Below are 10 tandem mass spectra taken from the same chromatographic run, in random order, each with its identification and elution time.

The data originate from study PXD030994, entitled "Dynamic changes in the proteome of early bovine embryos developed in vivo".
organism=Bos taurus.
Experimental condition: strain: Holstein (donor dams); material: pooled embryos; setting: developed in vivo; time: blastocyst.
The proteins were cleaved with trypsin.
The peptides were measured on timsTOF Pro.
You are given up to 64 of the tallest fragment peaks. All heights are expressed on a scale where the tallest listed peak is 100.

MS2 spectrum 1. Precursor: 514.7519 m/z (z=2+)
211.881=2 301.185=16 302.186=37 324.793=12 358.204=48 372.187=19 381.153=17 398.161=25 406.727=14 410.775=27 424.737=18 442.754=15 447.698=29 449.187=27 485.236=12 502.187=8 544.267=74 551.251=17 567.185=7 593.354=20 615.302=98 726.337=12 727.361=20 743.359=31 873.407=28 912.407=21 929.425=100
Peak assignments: y(3)+ = 301.19; y(4)+ = 358.20; y(6)+ = 544.27; y(7)+ = 615.30; y(8)+ = 743.36; y(8)++ = 372.19; y(10)+ = 929.43; b(5)+ = 485.24; y(8)-NH3+ = 726.34; y(10)-NH3+ = 912.41
Leading candidate: VGEQADAGPGK (prob. 99%)
Elution time: 1.3 minutes

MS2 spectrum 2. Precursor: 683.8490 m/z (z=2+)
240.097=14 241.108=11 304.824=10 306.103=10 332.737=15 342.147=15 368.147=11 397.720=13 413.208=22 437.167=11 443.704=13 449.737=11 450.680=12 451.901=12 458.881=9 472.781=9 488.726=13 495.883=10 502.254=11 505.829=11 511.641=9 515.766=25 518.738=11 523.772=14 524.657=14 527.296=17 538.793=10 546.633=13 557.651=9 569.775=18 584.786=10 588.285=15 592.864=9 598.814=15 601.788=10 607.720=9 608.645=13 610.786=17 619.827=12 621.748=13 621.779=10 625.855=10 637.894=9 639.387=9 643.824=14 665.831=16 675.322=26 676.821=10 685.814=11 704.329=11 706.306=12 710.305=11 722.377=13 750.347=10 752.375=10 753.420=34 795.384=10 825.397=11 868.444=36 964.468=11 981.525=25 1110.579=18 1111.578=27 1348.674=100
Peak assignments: y(3)+ = 413.21; y(5)+ = 639.39; y(6)+ = 753.42; y(7)+ = 868.44; y(8)+ = 981.53; y(9)+ = 1110.58; y(10)++ = 619.83; b(10)++ = 610.79; b(2)-NH3+ = 240.10; b(3)-H2O+ = 368.15; b(6)-H2O+ = 710.31; b(10)-H2O++ = 601.79; p-NH3++ = 675.32
Leading candidate: QQELDNLLHEK (prob. 99%)
Elution time: 38.5 minutes

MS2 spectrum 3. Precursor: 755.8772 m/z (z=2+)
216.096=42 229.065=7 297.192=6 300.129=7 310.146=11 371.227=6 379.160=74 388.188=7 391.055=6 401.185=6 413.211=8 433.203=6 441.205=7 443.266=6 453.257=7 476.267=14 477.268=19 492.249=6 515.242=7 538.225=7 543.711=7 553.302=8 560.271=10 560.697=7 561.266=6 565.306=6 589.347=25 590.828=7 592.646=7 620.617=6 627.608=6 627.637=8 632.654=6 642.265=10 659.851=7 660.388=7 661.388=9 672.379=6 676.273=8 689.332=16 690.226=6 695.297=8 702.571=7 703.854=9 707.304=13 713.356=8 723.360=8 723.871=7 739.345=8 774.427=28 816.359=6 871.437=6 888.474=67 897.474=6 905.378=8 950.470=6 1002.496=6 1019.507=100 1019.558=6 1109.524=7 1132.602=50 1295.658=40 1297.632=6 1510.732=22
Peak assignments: y(4)+ = 476.27; y(5)+ = 589.35; y(6)+ = 660.39; y(7)+ = 774.43; y(8)+ = 888.47; y(9)+ = 1019.51; y(10)+ = 1132.60; y(11)+ = 1295.66; b(2)+ = 216.10; b(3)+ = 379.16; b(4)+ = 492.25; y(3)-H2O+ = 371.23; y(8)-NH3+ = 871.44; y(9)-NH3+ = 1002.50; y(12)-NH3++ = 703.85; b(8)-NH3+ = 905.38; internal NNA = 300.13; internal NNAI = 413.21
Leading candidate: SQYIMNNAISEIK (prob. 99%)
Elution time: 56.2 minutes

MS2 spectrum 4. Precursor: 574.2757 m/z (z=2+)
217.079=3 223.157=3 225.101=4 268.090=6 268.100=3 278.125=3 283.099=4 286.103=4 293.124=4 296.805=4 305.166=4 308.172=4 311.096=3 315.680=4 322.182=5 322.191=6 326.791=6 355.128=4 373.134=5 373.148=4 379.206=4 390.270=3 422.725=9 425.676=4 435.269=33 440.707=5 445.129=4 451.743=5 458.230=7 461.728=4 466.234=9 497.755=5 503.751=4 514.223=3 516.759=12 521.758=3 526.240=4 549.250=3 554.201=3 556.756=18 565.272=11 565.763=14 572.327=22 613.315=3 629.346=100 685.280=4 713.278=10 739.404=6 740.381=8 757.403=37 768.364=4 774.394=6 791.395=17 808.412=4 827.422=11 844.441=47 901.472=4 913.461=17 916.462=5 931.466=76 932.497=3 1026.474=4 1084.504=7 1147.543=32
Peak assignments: y(2)+ = 322.19; y(3)+ = 435.27; y(4)+ = 572.33; y(5)+ = 629.35; y(6)+ = 757.40; y(6)++ = 379.21; y(7)+ = 844.44; y(7)++ = 422.73; y(8)+ = 931.47; y(8)++ = 466.23; y(9)++ = 516.76; b(2)+ = 217.08; b(7)+ = 713.28; y(2)-NH3+ = 305.17; y(6)-NH3+ = 740.38; y(7)-NH3+ = 827.42; y(8)-H2O+ = 913.46; b(3)-H2O+ = 286.10; b(4)-H2O+ = 373.13; a(7)+ = 685.28; p-H2O++ = 565.27; p-NH3++ = 565.76; p+ = 1147.54
Leading candidate: DTSSQGHLFR (prob. 99%)
Elution time: 12.7 minutes

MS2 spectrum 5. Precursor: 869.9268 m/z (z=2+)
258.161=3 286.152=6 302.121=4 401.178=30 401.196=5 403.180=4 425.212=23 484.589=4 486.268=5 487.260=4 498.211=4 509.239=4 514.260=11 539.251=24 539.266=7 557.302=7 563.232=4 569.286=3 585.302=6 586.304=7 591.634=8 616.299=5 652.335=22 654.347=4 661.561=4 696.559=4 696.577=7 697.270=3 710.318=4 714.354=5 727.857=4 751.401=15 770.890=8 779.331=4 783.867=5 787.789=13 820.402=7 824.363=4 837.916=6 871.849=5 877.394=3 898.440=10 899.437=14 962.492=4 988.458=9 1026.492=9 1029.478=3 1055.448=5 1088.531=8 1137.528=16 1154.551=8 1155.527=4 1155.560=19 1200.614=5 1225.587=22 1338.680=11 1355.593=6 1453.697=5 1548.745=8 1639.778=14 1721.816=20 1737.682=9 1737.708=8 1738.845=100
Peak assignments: y(3)+ = 425.21; y(4)+ = 539.25; y(5)+ = 652.34; y(6)+ = 751.40; y(7)+ = 898.44; y(8)+ = 1026.49; y(9)+ = 1154.55; y(10)+ = 1225.59; y(11)+ = 1338.68; y(12)+ = 1453.70; y(13)+ = 1639.78; y(13)++ = 820.40; b(2)+ = 286.15; b(3)+ = 401.18; b(4)+ = 514.26; b(5)+ = 585.30; b(8)+ = 988.46; y(8)-CH4SO+ = 962.49; y(9)-NH3+ = 1137.53; a(2)+ = 258.16; a(4)+ = 486.27; a(5)+ = 557.30; p+ = 1738.85
Leading candidate: VWDLAQQM(+15.99)VLNSYR (prob. 99%)
Elution time: 67.4 minutes

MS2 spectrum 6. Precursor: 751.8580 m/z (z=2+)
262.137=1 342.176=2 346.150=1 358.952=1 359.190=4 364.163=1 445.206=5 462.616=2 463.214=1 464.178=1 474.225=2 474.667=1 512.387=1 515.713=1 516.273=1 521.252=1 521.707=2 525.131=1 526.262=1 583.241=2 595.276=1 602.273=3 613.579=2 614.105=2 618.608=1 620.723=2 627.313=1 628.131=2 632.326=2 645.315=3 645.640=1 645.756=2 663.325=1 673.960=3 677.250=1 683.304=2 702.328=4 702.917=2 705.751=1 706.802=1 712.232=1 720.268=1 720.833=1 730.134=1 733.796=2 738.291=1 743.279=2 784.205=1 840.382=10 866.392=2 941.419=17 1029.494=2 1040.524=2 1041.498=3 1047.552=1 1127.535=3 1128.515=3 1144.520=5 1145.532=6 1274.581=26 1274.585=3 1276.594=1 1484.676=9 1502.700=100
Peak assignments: y(2)+ = 262.14; y(3)+ = 359.19; y(4)+ = 474.23; y(5)+ = 602.27; y(7)+ = 840.38; y(8)+ = 941.42; y(10)+ = 1127.54; y(11)+ = 1274.59; y(12)++ = 702.33; b(4)+ = 463.21; b(6)+ = 663.33; b(9)+ = 1029.49; b(10)+ = 1144.52; b(4)-H2O+ = 445.21; b(6)-H2O+ = 645.32; p+ = 1502.70; b(10)+ 13C = 1145.53
Leading candidate: VEFSVTHTQDPDK (prob. 99%)
Elution time: 24.9 minutes

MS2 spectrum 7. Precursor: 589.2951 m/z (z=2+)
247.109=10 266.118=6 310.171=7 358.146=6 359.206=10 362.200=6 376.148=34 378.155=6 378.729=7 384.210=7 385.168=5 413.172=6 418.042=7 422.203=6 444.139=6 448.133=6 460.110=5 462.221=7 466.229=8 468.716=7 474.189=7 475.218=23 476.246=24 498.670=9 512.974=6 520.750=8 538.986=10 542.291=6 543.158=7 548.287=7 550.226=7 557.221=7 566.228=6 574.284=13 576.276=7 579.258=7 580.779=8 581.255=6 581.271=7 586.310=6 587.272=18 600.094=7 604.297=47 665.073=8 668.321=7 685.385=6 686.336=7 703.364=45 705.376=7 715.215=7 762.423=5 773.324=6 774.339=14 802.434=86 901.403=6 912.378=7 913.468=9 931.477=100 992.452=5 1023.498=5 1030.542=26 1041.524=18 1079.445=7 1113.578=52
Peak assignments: y(3)+ = 362.20; y(4)+ = 476.25; y(5)+ = 604.30; y(6)+ = 703.36; y(7)+ = 802.43; y(8)+ = 931.48; y(9)+ = 1030.54; b(2)+ = 247.11; b(3)+ = 376.15; b(4)+ = 475.22; b(5)+ = 574.28; y(5)-NH3+ = 587.27; y(6)-NH3+ = 686.34; y(8)-H2O+ = 913.47; p-NH3++ = 580.78
Leading candidate: M(+15.99)VEVVQNQSK (prob. 99%)
Elution time: 8.3 minutes

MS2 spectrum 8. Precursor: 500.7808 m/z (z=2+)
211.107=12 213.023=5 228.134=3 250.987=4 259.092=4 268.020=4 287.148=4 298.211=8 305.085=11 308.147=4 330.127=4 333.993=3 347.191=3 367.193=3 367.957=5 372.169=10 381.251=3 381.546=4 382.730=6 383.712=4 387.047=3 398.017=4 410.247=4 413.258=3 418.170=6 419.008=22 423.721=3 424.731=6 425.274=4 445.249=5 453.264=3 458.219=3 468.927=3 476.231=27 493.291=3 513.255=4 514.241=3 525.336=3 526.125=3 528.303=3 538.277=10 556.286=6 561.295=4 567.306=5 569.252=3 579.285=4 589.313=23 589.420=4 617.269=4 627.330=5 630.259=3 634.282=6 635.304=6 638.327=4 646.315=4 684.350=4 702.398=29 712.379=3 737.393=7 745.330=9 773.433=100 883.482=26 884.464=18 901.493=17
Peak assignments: y(3)+ = 347.19; y(4)+ = 476.23; y(5)+ = 589.31; y(6)+ = 702.40; y(7)+ = 773.43; y(8)+ = 901.49; b(2)+ = 228.13; b(5)+ = 525.34; y(4)-H2O+ = 458.22; y(8)-H2O+ = 883.48; y(8)-NH3+ = 884.46; b(2)-NH3+ = 211.11; internal EE = 259.09; internal ALL = 298.21; internal EEA = 330.13
Leading candidate: VQALLEEAK (prob. 99%)
Elution time: 27.6 minutes

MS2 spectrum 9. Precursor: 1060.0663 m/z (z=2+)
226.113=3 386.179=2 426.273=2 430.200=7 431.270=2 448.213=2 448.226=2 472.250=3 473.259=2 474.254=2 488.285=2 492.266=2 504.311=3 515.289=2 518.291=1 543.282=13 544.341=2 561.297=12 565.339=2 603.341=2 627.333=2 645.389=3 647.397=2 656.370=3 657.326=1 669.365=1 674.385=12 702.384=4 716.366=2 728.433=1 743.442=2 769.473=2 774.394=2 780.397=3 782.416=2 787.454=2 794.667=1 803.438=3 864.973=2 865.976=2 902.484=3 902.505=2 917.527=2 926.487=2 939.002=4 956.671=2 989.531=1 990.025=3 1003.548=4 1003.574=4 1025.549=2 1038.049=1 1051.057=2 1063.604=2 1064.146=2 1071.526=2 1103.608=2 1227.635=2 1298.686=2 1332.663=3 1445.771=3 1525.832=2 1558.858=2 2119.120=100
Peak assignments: y(5)+ = 565.34; y(6)+ = 702.38; y(7)+ = 803.44; y(9)+ = 1003.55; y(12)+ = 1332.66; y(13)+ = 1445.77; y(14)+ = 1558.86; y(16)++ = 864.97; b(5)+ = 448.21; b(6)+ = 561.30; b(7)+ = 674.39; b(8)+ = 787.45; b(9)+ = 902.51; b(3)-H2O+ = 226.11; b(5)-H2O+ = 430.20; b(6)-H2O+ = 543.28; b(7)-H2O+ = 656.37; b(8)-H2O+ = 769.47; b(13)-H2O+ = 1298.69; p-H2O++ = 1051.06; p+ = 2119.12
Leading candidate: AATFGLILDDVSLTHLTFGK (prob. 99%)
Elution time: 95.0 minutes

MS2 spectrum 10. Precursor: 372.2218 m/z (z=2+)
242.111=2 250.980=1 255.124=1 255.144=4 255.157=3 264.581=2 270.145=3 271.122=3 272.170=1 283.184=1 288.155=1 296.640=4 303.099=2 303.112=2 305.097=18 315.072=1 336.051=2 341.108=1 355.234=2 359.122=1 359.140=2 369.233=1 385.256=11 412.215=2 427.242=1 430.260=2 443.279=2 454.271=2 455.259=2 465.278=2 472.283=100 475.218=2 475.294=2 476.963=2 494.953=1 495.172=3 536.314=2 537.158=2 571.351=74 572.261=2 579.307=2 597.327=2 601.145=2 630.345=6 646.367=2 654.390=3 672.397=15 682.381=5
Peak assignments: y(2)+ = 272.17; y(5)+ = 571.35; y(6)+ = 672.40; b(5)+ = 472.28; y(2)-NH3+ = 255.14; y(4)-NH3+ = 455.26; y(6)-H2O+ = 654.39; b(5)-H2O+ = 454.27
Leading candidate: ATVLSPR (prob. 85%); something else (prob. 15%)
Elution time: 28.8 minutes